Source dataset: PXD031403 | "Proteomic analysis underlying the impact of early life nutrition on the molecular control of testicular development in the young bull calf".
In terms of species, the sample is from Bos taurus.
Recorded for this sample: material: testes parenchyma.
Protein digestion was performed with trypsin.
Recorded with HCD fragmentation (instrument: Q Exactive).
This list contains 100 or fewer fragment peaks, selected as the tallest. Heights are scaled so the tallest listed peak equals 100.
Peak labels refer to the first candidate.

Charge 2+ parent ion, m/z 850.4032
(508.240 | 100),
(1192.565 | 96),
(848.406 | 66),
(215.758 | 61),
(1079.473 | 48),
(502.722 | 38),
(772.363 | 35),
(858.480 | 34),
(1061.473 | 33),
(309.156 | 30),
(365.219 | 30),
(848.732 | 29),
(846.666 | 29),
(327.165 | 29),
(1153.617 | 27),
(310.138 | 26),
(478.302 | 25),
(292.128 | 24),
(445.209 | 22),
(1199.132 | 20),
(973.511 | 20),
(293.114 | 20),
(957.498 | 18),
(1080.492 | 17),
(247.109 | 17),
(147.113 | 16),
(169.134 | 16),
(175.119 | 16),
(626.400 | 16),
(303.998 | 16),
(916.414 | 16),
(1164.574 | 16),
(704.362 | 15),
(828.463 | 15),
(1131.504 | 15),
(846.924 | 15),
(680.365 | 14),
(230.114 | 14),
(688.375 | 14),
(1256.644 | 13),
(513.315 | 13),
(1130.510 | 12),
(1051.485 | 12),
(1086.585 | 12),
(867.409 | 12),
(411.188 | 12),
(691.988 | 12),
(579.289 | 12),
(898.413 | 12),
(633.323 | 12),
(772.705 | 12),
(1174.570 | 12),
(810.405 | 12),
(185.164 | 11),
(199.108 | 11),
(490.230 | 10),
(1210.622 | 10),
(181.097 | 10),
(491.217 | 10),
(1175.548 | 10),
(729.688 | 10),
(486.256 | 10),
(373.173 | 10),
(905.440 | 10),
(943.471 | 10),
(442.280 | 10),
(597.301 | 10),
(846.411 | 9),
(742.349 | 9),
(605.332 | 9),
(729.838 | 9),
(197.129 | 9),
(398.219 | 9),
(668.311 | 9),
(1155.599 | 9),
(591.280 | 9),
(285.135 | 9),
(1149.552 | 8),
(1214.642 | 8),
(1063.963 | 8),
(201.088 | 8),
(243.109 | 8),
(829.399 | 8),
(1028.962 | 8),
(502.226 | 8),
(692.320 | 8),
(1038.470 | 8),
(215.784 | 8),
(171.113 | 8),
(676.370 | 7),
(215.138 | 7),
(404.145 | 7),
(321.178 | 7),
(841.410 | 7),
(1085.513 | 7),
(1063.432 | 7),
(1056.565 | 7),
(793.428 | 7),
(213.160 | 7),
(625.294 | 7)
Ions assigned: 310.138 y2; 411.188 y3; 508.240 y4; 285.135 b2; 398.219 b3; 742.349 b6; 916.414 b8; 1079.473 b9; 1192.565 b10; 292.128 y2-H2O; 293.114 y2-NH3; 490.230 y4-H2O; 491.217 y4-NH3; 898.413 b8-H2O; 1061.473 b9-H2O; 1174.570 b10-H2O; 1175.548 b10-NH3; 1051.485 a9; 1164.574 a10; 841.410 precursor-H2O(2+); 309.156 int(PTQ-H2O); 327.165 int(PTQ)
Peptide matches:
1. FHLSQESSYIPTQY (99%)
Molecular formula: C78H110N18O25
Intensity explained: 33%
Bond coverage: 8 of 13
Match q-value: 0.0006
Protein match: Delta(14)-sterol reductase LBR (LBR, A0AAA9TNW6)
Location: 176-189
Protein's organism: Bos taurus
Observed mass: 1698.792 Da